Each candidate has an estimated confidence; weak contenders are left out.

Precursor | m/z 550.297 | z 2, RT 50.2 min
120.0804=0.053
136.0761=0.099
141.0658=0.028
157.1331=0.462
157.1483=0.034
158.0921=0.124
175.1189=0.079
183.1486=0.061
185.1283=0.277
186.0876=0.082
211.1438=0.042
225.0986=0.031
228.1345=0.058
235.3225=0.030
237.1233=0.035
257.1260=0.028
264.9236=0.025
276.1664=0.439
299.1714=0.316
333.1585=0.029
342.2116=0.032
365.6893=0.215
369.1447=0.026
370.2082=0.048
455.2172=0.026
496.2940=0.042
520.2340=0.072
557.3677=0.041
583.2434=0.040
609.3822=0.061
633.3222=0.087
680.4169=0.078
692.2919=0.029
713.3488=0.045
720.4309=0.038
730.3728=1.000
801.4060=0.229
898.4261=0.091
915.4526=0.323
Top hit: ALNAPIEDTR (prob. 90%)
Mods: none; Chemical formula: C46H78N14O17; Intensity explained: 84%; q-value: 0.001; Protein: Propionyl CoA carboxylase beta subunit (lpg1827, Q5ZUH1); Measured neutral mass: 1098.579 Da; Peptide ends: one end was not made by the enzyme
Peak identities: 157.1331: a2+, 158.0921: y1-NH3+, 175.1189: y1+, 183.1486: PI-CO internal, 185.1283: b2+, 186.0876: NA internal, 211.1438: PI internal, 228.1345: LN internal, 276.1664: y2+, 299.1714: b3+, 342.2116: a4+, 365.6893: y6++, 370.2082: b4+, 520.2340: y4+, 633.3222: y5+, 713.3488: y6-NH3+, 730.3728: y6+, 801.4060: y7+, 898.4261: y8-NH3+, 915.4526: y8+

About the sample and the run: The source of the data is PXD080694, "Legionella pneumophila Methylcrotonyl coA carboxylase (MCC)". Organisms in this study: Legionella pneumophila subsp. pneumophila and Legionella pneumophila subsp. pneumophila str. Philadelphia 1. Recorded for this sample: strain: Philadelphia 1 (ATCC 33152); extract: StrepXT affinity purification, SDS-PAGE gel band. enzyme=trypsin. Analysis was carried out on Orbitrap Exploris 240.